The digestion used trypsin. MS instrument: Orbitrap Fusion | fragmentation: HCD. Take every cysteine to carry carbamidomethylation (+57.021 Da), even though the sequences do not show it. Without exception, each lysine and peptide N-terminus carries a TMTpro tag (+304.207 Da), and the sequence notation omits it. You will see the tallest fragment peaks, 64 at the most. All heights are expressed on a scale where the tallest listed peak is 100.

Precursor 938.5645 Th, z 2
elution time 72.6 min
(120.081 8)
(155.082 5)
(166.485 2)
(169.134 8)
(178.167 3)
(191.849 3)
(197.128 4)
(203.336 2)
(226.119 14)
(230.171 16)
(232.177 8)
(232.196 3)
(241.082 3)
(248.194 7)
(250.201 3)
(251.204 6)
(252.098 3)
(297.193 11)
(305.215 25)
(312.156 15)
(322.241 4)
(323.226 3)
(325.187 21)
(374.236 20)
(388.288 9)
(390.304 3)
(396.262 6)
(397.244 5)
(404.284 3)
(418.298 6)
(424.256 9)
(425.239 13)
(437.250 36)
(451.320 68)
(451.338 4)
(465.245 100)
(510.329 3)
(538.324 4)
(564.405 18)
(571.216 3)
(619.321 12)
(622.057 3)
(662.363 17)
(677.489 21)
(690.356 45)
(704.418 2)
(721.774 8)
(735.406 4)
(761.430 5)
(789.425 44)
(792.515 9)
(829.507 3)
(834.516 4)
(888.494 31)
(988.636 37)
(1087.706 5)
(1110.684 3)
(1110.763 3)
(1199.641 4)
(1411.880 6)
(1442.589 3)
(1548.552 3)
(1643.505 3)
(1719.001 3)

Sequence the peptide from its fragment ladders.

The precursor has m/z 938.5645 and charge 2+, which gives a neutral mass of 1875.114 Da.

y series, C-terminal end first, starting from the mass of water plus a proton (19.018):
y1 451.320: +432.302 = K(+304.21)
y2 564.405: +113.085 = L/I
y3 677.489: +113.084 = L/I
y4 792.515: +115.026 = D
y6 988.636: +196.121 = possibly P + V
y7 1087.706: +99.070 = V
y? 1411.880: +324.174 = a stretch that the mass alone does not identify
End of the y ladder to MH+: 464.24 = C(+57.02) with the terminal +304.21

Reading the b ions from the N-terminus, with a proton (1.007) as the start:
b1 465.245: +464.238 = C(+57.02) with the terminal +304.21
b3 619.321: +154.076 = possibly G + P
b4 690.356: +71.035 = A
b5 789.425: +99.069 = V
b6 888.494: +99.069 = V
b? 1199.641: +311.147 = a stretch that the mass alone does not identify
Step from the last b ion to MH+ less water: 658.47 = a stretch that the mass alone does not identify

What the steps support is C<154.076>AVV<196.121>DLLK; they leave the rest open. L is written for L/I.

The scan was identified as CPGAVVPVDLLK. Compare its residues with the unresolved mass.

154.076: PG, 154.074 by calculation
196.121: PV, 196.121 by calculation
Total: 1875.115 Da calculated, 1875.114 Da from the precursor.

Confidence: near certain, 99%
Explained peaks: 451.320 = y1 +K; 564.405 = y2 +L; 677.489 = y3 +L; 792.515 = y4 +D; 988.636 = y6 +PV; 1087.706 = y7 +V; 1411.880 = y11; 465.245 = b1 +C; 619.321 = b3 +PG; 690.356 = b4 +A; 789.425 = b5 +V; 888.494 = b6 +V; 1199.641 = b9 +PVD; 437.250 = a1; 662.363 = a4; 761.430 = a5; 155.082 = internal-PG; 169.134 = internal-VP-CO; 197.128 = internal-VP; 226.119 = internal-PGA; 312.156 = internal-PVD; 325.187 = internal-PGAV; 424.256 = internal-PGAVV; 425.239 = internal-PVDL; 538.324 = internal-PVDLL; 305.215 = whole tag